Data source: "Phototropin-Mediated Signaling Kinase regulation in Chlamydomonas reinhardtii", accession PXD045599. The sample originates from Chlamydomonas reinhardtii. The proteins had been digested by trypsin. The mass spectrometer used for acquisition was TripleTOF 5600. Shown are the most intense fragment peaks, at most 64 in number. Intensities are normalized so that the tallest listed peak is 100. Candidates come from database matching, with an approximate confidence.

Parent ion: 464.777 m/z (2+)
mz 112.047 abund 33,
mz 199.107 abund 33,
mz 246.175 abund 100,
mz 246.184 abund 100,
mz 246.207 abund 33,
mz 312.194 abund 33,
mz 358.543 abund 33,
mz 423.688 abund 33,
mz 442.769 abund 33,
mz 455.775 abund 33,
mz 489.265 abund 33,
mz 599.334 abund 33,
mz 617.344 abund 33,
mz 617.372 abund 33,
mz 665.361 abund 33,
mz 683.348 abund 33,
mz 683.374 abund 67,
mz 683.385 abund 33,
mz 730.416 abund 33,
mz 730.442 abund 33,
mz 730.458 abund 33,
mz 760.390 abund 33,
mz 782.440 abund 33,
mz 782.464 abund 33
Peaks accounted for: 246.184 -> y2 +VK; 489.265 -> y4 +QD; 617.372 -> y5 +K; 730.442 -> y6 +I; 199.107 -> b2 +TP; 312.194 -> b3 +I; 683.374 -> b6 +KQD; 782.440 -> b7 +V; 665.361 -> b6-H2O; 455.775 -> p-H2O^2+
Sequences that fit:
  TPIKQDVK [98%]
Modified residues: none
Chemical formula: C41H73N11O13
Calculated mass: 927.5389 Da
Bond coverage: 5 of 7
Source protein: Soluble inorganic pyrophosphatase 1, chloroplastic (ppa1, Q93Y52)
Protein's organism: Chlamydomonas reinhardtii
Observed mass: 927.539 Da
Residues whose order the peaks leave open: T1-P2, Q5-D6